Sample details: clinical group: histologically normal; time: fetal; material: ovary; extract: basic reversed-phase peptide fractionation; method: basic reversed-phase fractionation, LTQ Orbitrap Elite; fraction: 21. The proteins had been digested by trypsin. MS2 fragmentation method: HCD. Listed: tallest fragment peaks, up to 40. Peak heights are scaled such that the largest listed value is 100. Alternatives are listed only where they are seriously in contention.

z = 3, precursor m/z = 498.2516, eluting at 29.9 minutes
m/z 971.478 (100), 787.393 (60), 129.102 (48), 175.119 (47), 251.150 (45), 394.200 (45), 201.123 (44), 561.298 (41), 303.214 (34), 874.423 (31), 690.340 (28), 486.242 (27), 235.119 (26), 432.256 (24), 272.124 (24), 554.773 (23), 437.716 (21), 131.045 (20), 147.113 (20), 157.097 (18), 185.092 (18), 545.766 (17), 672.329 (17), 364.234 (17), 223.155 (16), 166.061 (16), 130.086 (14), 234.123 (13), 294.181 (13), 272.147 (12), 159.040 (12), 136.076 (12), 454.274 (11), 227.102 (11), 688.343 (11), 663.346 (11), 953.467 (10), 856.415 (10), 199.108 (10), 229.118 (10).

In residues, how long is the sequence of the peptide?
It contains 12 residues.

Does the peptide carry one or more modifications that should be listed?
Yes, the peptide has carbamylation on the N-terminus.

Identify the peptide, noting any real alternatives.
1. (+43.01)-DLLHPSPEEEKR [0.99]

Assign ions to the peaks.
a1 (131.045) | internal PS-CO (157.097) | b1 (159.040) | y1 (175.119) | internal PS (185.092) | internal PE-CO (199.108) | internal LH-CO (223.155) | internal PE (227.102) | internal HP (235.119) | internal LH (251.150) | b2 (272.124) | y4-H2O++ (272.147) | y2 (303.214) | internal LLH (364.234) | y6++ (394.200) | y3 (432.256) | y7++ (437.716) | y8++ (486.242) | y9-H2O++ (545.766) | y9++ (554.773) | y4 (561.298) | y5-H2O (672.329) | b6-H2O (688.343) | y5 (690.340) | y6 (787.393) | y7-H2O (856.415) | y7 (874.423) | y8-H2O (953.467) | y8 (971.478)

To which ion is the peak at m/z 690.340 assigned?
That peak, m/z 690.340, is y5: the last 5 residues (EEEKR), charge 1+.

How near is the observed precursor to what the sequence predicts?
The error is +0.8 ppm relative to the theoretical m/z of 498.2512.